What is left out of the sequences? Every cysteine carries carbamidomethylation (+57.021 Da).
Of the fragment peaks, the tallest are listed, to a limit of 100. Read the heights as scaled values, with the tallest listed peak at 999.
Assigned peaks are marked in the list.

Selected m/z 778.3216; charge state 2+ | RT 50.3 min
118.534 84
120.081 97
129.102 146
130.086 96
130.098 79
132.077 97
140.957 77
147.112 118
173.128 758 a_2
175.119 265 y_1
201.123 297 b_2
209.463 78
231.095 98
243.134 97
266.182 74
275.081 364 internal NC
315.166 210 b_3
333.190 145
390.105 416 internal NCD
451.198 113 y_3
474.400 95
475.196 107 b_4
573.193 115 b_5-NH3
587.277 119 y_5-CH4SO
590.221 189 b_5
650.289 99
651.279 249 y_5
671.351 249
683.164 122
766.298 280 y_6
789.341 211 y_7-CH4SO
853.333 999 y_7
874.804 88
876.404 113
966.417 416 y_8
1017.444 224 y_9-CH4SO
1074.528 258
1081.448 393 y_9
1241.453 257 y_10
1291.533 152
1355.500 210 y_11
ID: SINCDISDAEM(ox)ER (prob. 0.99)
Formula: C59H98N18O27S2
Explained intensity: 72%
Backbone bonds with an ion: 9 of 12
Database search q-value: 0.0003
Precursor neutral mass: 1554.629 Da

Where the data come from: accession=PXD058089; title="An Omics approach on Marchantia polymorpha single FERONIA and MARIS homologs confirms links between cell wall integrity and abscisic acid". Derived from Marchantia polymorpha. Recorded for this sample: run type: fraction series; material: thallus with rhizoids; pooled conditions: Tak-1, Tak-2, Mpfer-1, Mpmri-1; extract: strong cation exchange fractionation; fraction: SCX fraction 5. Proteins were cut into peptides with trypsin. Fragmentation was carried out by HCD, with Q Exactive Plus as the instrument.